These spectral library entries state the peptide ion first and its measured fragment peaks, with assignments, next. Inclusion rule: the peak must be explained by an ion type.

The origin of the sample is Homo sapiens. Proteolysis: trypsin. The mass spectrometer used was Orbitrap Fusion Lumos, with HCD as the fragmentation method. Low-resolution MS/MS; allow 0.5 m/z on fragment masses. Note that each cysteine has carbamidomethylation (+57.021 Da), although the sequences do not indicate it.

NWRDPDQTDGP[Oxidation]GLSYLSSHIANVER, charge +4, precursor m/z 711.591
773.65(1.000) [y14^2]
1012.54(0.548) [y9]
588.35(0.328) [y5]
688.41(0.325) [y12^2]
784.41(0.325) [b6]
858.68(0.324) [y16^2]
916.19(0.261) [y17^2]
645.02(0.256) [y11^2 or y18^3]
1125.60(0.256) [y10]
1185.49(0.229) [b10]
925.49(0.221) [y8]
701.43(0.215) [y6]
838.51(0.215) [y7]
912.40(0.174) [b7]
966.84(0.171) [y18^2]
572.31(0.162) [b4]
273.19(0.159) [a2]
1375.69(0.150) [y12]
1126.60(0.149) [y10 M+1]
1186.49(0.139) [b10 M+1]
744.89(0.132) [y13^2]
1288.69(0.126) [y11]
785.40(0.126) [b6 M+1]
1376.68(0.119) [y12 M+1]
403.25(0.117) [y3]
517.37(0.111) [y4]
457.25(0.111) [b3]
563.30(0.110) [y10^2]
830.21(0.110) [y15^2]
913.41(0.108) [b7 M+1]
926.47(0.102) [y8 M+1]
How sure: 90%